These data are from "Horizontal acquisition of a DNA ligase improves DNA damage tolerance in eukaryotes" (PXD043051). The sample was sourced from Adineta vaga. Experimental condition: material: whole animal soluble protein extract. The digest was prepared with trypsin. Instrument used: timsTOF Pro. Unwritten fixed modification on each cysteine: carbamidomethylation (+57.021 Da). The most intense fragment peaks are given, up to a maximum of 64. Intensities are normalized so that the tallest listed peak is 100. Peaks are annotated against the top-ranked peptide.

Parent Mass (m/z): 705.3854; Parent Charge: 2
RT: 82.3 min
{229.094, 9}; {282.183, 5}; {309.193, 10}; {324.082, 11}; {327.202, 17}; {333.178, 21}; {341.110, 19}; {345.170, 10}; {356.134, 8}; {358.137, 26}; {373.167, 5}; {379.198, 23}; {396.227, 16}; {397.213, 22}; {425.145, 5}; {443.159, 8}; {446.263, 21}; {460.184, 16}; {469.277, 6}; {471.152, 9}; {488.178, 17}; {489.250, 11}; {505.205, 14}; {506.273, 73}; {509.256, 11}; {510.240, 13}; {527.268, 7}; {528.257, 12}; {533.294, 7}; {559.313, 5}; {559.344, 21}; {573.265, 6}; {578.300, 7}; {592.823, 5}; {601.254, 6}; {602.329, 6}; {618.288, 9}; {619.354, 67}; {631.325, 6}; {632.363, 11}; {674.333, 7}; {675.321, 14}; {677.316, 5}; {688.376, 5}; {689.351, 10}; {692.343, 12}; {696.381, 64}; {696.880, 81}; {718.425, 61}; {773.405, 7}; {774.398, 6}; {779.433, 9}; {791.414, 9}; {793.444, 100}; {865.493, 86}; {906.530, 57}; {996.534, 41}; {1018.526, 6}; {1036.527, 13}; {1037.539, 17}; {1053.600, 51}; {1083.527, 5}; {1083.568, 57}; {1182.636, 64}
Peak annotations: b3-18 at 309.193, b3 at 327.202, b4-18 at 396.227, b4-17 at 397.213, y4-17 at 489.250, y4 at 506.273, b5-18 at 527.268, y5-17 at 602.329, y5 at 619.354, b6-18 at 674.333, b6-17 at 675.321, b6 at 692.343, prec-18^2 at 696.381, prec-18^2 M+1 at 696.880, y6 at 718.425, b7-18 at 773.405, b7 at 791.414, y7 at 865.493, y8 at 996.534, y9 at 1083.568, y10 at 1182.636
Rank 1: QVVSMFVLPSFR
Confidence: firm
Modifications: none
Formula: C66H104N16O16S
Calculated mass: 1408.7537 Da
Mass error: +1.8 ppm
Backbone bonds with an ion: 7 of 11
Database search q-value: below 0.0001
From protein: Uncharacterized protein (EDS130_LOCUS39966, A0A814C8A4)
Location: 375-386
Measured neutral mass: 1408.756 Da
Residues the ladder does not order: Q1-V2, P9-R12